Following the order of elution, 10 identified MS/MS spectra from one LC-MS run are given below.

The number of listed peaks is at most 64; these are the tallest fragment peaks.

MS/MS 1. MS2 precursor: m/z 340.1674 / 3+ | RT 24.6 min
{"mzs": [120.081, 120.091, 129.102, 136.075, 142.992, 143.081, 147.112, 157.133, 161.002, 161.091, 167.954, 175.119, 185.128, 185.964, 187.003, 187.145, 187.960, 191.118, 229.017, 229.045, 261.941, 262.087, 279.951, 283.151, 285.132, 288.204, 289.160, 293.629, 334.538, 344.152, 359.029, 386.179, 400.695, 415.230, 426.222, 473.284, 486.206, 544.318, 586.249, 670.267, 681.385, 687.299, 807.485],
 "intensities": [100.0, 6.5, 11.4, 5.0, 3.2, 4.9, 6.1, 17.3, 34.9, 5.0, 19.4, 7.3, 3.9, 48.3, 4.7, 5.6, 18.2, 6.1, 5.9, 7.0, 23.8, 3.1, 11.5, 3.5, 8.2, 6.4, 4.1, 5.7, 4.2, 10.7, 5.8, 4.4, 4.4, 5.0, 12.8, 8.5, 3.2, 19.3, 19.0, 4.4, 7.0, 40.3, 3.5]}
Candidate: FAITC(cam)HNR (prob. 0.99)
Mass error: -1.0 ppm
Source protein: Junction-mediating and -regulatory protein (JMY, Q8N9B5)
Fragment assignments: 120.081 is imm. F; 157.133 is int AI-CO; 175.119 is y1; 185.128 is int AI; 191.118 is a2; 262.087 is int TC(cam); 289.160 is y2; 293.629 is y4(2+); 344.152 is y5(2+); 400.695 is y6(2+); 415.230 is b4-H2O; 426.222 is y3; 586.249 is y4; 670.267 is y5-NH3; 687.299 is y5

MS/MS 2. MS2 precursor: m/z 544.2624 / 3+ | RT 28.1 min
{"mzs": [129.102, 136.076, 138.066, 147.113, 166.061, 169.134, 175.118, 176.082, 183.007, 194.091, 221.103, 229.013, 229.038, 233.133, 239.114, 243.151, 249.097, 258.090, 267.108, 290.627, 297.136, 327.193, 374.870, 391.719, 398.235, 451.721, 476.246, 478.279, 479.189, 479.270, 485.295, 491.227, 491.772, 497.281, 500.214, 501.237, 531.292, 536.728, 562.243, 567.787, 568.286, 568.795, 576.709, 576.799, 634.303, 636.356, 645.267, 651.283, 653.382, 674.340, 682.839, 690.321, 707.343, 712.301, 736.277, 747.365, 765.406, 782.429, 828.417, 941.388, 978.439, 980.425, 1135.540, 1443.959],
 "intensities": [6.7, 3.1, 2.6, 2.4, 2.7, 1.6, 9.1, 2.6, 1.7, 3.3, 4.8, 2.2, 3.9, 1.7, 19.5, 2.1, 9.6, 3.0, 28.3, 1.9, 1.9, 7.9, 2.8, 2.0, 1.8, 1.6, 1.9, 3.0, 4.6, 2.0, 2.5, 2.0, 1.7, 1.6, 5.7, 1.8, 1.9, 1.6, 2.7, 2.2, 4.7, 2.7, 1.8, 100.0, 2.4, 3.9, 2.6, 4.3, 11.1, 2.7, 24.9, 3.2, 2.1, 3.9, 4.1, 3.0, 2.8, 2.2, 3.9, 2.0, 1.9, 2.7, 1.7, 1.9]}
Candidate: HEPDPC(cam)LEPAPGRR (prob. 0.99)
Mass error: -1.7 ppm
Source protein: Serine/threonine-protein kinase BRSK1 (BRSK1, Q8TDC3)
Fragment assignments: 175.118 is y1; 239.114 is a2; 243.151 is y4(2+); 249.097 is b2-H2O; 258.090 is int PC(cam); 267.108 is b2; 327.193 is y6(2+); 391.719 is y7(2+); 479.189 is b4; 479.270 is int PAPGR; 485.295 is y4; 500.214 is int PC(cam)LE; 567.787 is y10-H2O(2+); 568.286 is y10-NH3(2+); 576.799 is y10(2+); 634.303 is y11(2+); 636.356 is y6-NH3; 653.382 is y6; 682.839 is y12(2+); 712.301 is int PDPC(cam)LE; 736.277 is b6; 747.365 is y13(2+); 765.406 is y7-NH3; 782.429 is y7

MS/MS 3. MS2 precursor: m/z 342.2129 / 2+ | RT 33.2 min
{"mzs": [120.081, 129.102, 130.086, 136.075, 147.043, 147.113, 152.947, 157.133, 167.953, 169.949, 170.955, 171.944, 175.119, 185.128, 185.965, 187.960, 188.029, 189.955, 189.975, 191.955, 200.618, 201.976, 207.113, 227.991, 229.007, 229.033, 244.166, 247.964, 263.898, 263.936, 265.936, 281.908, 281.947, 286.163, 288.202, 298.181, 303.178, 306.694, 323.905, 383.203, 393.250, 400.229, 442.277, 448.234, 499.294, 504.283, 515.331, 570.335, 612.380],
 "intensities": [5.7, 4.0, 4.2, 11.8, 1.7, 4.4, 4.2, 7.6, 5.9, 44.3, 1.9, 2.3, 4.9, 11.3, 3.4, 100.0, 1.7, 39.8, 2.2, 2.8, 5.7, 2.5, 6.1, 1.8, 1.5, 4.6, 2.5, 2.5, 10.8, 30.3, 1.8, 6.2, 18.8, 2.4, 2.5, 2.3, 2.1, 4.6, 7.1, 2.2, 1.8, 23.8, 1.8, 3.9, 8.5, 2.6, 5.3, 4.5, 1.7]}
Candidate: ALGPGLR (prob. 0.90)
Mass error: -2.0 ppm
Fragment assignments: 157.133 is a2; 175.119 is y1; 185.128 is b2; 288.202 is y2; 298.181 is y6-NH3(2+); 306.694 is y6(2+); 442.277 is y4; 499.294 is y5; 612.380 is y6

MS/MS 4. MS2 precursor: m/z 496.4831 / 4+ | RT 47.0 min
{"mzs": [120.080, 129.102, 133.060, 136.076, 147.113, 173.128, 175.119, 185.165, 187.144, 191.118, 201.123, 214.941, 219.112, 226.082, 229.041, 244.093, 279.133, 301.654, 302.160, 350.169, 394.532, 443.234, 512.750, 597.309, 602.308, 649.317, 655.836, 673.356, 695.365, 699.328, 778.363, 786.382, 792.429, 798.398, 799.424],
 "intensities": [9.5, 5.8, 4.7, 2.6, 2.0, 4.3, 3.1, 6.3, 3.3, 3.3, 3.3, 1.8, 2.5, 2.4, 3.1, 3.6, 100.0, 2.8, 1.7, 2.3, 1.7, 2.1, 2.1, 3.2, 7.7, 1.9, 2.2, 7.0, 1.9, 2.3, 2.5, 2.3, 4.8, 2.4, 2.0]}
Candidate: DQFGSSHSLPEVQQHMR (prob. 0.90)
Mass error: -1.6 ppm
Source protein: Protein piccolo (PCLO, Q9Y6V0)
Fragment assignments: 120.080 is imm. F; 175.119 is y1; 226.082 is b2-H2O; 244.093 is b2; 350.169 is y5(2+); 512.750 is y8(2+); 699.328 is y5; 798.398 is y6

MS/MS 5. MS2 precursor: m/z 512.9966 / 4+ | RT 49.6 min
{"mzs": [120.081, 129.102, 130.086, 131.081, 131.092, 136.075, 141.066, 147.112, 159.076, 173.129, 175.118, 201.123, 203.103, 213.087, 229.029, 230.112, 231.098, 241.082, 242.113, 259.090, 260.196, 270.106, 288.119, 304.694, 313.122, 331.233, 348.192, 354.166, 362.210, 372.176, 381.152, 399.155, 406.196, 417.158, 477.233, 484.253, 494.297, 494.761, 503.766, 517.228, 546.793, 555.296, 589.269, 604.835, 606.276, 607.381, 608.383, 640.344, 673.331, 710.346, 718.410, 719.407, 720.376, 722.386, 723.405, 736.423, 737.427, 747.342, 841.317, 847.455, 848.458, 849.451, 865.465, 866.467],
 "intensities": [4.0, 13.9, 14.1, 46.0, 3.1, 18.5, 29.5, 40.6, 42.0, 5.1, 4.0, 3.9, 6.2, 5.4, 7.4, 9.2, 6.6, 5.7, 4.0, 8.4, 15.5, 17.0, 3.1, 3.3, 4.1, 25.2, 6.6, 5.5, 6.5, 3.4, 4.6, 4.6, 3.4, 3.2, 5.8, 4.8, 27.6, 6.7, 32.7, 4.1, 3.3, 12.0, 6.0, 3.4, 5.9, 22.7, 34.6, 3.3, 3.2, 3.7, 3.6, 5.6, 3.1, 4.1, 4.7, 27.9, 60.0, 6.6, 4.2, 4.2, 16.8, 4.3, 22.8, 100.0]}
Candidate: HNEMEEAVGTIKDKYER (prob. 0.90)
Mass error: -2.9 ppm
Source protein: Serine/threonine-protein kinase MRCK beta (CDC42BPB, Q9Y5S2)
Fragment assignments: 136.075 is imm. Y; 175.118 is y1; 381.152 is b3; 546.793 is y9-NH3(2+); 555.296 is y9(2+); 604.835 is y10(2+); 606.276 is b11(2+); 640.344 is y11(2+); 710.346 is y5; 841.317 is b7
Probably mixed in: GTEELYAIK (2+, m/z 512.27): 147.112 is y1; 159.076 is b2; 260.196 is y2; 288.119 is b3; 331.233 is y3; 417.158 is b4; 494.297 is y4; 607.381 is y5; 736.423 is y6; 865.465 is y7

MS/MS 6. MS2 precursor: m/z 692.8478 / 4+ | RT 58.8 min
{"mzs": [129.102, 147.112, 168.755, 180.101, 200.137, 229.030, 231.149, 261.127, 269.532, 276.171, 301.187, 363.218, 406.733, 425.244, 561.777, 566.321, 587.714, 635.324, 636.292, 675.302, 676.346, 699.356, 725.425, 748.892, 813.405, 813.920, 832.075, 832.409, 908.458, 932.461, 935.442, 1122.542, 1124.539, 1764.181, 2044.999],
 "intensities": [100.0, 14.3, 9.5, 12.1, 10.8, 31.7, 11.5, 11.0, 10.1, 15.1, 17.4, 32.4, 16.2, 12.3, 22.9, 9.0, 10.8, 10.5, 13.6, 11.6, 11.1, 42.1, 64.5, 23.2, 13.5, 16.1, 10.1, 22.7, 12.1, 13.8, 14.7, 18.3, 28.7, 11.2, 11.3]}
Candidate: KFPISSHLSDLGDVEEDSSPAQKPGK (prob. 0.90)
Mass error: -1.6 ppm
Source protein: Glutamate receptor-interacting protein 1 (GRIP1, Q9Y3R0)
Fragment assignments: 129.102 is y1-H2O; 147.112 is y1; 276.171 is b2; 301.187 is y3; 363.218 is y7(2+); 406.733 is y8(2+); 699.356 is b13(2+); 725.425 is y7; 748.892 is b14(2+); 813.405 is b15(2+); 935.442 is b17(2+)

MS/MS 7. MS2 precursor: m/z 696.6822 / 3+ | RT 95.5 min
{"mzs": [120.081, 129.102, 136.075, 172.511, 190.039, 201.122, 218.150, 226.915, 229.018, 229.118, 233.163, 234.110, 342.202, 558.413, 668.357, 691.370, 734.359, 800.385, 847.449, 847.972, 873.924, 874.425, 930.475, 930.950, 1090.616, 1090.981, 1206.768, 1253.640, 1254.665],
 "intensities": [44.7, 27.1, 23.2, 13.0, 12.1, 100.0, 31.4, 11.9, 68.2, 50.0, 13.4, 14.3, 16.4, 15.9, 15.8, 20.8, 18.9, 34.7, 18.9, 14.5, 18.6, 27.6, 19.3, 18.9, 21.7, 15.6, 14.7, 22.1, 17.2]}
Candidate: DLLFSQMYDKLSENSVAK (prob. 0.90)
Mass error: +0.1 ppm
Source protein: Vacuolar protein sorting-associated protein 8 homolog (VPS8, Q8N3P4)
Fragment assignments: 120.081 is imm. F; 129.102 is y1-H2O; 136.075 is imm. Y; 201.122 is a2; 218.150 is y2; 229.118 is b2; 342.202 is b3; 734.359 is y7; 800.385 is y14(2+); 847.449 is y8; 873.924 is y15(2+); 874.425 is y15(2+) iso1; 930.475 is y16(2+); 1253.640 is y11

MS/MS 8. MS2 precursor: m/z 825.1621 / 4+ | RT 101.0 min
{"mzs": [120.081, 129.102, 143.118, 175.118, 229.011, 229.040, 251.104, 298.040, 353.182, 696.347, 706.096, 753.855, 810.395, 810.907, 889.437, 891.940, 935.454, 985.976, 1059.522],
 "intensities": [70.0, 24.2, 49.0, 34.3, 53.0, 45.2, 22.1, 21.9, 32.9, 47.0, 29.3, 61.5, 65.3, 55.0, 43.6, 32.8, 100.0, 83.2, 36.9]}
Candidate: AVQEIKPGEEVFTSYIDLLYPTEDRNDR (prob. 0.90)
Mass error: -0.2 ppm
Source protein: N-lysine methyltransferase SMYD2 (SMYD2, Q9NRG4)
Fragment assignments: 120.081 is imm. F; 143.118 is a2; 175.118 is y1; 251.104 is int SY; 696.347 is y11(2+); 753.855 is y12(2+); 810.395 is y13(2+); 891.940 is y14(2+); 935.454 is y15(2+); 985.976 is y16(2+); 1059.522 is y17(2+)

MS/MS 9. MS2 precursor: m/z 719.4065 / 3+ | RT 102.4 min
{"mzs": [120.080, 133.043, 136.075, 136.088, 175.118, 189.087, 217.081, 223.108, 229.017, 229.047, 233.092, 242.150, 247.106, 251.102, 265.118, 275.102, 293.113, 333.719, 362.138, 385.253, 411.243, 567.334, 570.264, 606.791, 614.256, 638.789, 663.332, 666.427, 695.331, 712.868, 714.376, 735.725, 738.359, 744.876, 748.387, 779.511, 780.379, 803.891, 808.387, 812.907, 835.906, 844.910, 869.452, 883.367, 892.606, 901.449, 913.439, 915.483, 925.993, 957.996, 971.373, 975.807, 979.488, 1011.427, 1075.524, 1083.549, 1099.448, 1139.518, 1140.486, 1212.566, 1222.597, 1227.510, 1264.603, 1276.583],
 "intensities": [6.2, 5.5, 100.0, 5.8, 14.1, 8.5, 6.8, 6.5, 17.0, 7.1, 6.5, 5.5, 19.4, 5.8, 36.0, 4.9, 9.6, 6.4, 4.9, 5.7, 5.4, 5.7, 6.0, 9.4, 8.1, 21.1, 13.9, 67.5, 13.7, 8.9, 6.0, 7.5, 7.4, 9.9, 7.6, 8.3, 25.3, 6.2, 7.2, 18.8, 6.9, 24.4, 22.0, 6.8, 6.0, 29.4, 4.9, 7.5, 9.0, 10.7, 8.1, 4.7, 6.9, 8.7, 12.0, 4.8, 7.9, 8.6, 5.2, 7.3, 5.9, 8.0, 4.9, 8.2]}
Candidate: VAAQSPPSPASAEALLPALPLR (prob. 0.90)
Mass error: -1.1 ppm
Source protein: Centrosomal protein of 170 kDa protein B (CEP170B, Q9Y4F5)
Fragment assignments: 175.118 is y1; 242.150 is b3; 333.719 is y6(2+); 385.253 is y3; 666.427 is y6; 779.511 is y7; 892.606 is y8; 1264.603 is b14
Probably mixed in: EYYSEADASHC(cam)IQQILEAVLHC(cam)HQM(ox)GVVHR (5+, m/z 720.13): 293.113 is b2; 411.243 is y3; 567.334 is y5; 979.488 is y8; 1139.518 is y9; 1276.583 is y10

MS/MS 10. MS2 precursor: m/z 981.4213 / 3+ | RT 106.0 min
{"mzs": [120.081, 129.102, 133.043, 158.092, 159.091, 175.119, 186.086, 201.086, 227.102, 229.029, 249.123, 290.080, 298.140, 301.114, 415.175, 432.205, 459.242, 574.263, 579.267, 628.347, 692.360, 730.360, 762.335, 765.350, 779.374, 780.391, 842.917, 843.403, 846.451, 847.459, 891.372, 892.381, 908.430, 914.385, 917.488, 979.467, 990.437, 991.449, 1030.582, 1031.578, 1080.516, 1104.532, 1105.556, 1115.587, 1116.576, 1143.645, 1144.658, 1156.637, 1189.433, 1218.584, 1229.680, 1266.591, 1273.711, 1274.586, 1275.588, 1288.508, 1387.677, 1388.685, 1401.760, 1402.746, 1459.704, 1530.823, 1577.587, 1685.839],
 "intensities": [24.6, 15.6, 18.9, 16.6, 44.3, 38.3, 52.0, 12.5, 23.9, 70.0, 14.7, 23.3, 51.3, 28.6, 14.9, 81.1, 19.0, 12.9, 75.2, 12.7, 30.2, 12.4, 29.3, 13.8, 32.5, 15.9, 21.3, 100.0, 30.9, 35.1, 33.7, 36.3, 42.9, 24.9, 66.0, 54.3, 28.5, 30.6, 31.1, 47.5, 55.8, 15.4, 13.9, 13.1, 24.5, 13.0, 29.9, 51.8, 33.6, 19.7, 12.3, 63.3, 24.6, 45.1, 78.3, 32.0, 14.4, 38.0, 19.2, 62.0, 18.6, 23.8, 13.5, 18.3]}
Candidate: EPVVNDEMC(cam)DVC(cam)EVWTAESLFPC(cam)R (prob. 0.99)
Mass error: +1.0 ppm
Source protein: PHD finger protein 24 (PHF24, Q9UPV7)
Fragment assignments: 120.081 is imm. F; 133.043 is imm. C(cam); 158.092 is y1-NH3; 159.091 is imm. W; 175.119 is y1; 227.102 is b2; 415.175 is y3-NH3; 432.205 is y3; 579.267 is y4; 692.360 is y5; 765.350 is b7-H2O; 779.374 is y6; 908.430 is y7; 914.385 is b8; 979.467 is y8; 1080.516 is y9; 1189.433 is b10; 1266.591 is y10; 1288.508 is b11; 1577.587 is b13

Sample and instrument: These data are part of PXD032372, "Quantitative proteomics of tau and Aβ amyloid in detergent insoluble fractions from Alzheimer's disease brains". Sample species: Homo sapiens. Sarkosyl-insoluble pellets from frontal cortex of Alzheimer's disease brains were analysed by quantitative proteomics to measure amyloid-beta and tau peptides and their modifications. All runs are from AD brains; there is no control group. Conditions of this sample: material: frontal cortex; clinical group: Alzheimer's disease. Proteolysis: trypsin. Which instrument and fragmentation? Orbitrap Eclipse and HCD.